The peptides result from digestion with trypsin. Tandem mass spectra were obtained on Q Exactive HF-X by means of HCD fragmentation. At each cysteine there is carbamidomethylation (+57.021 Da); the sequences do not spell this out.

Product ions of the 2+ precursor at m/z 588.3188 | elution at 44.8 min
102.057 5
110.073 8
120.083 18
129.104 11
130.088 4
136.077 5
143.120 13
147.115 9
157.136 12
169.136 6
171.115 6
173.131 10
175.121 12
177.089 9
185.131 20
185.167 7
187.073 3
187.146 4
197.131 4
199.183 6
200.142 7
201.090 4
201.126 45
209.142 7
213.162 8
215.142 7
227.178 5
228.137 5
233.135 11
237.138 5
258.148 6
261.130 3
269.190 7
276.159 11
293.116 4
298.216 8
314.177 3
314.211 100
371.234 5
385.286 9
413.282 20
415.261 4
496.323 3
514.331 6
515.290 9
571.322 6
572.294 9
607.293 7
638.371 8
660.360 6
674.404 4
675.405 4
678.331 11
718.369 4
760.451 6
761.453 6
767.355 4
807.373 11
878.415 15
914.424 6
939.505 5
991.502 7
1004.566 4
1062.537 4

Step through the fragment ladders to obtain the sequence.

The precursor appears at m/z 588.3188 with charge 2+; its neutral mass is 1174.623 Da.

y-ion series, C-terminus onward, starting at 19.018 (water plus a proton):
y1 175.121: +156.103 = R
y 607.293: +432.172 = a gap that this step does not resolve
y 678.331: +71.038 = A
y 807.373: +129.042 = E
y 878.415: +71.042 = A
y 991.502: +113.087 = L/I
y 1062.537: +71.035 = A
Remaining mass between the last y ion and MH+: 113.09 = L/I

From the N-terminus, the b series, with one proton (1.007) as its origin:
b2 185.131: +184.124 = a gap, perhaps A + L/I
b3 298.216: +113.085 = L/I

These singly charged ions give only part of the sequence: LALAEA[432.172]R. I and L are not distinguished.

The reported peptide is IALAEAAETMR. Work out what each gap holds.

Gap 432.172 -> AETM (432.168)
The peptide's calculated mass is 1174.602 Da.

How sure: 0.99
Annotation: y1 at 175.12; y5 at 607.29; y6 at 678.33; y7 at 807.37; y8 at 878.42; y9 at 991.50; y10 at 1062.54; b2 at 185.13; b3 at 298.22; a2 at 157.14; immonium E at 102.06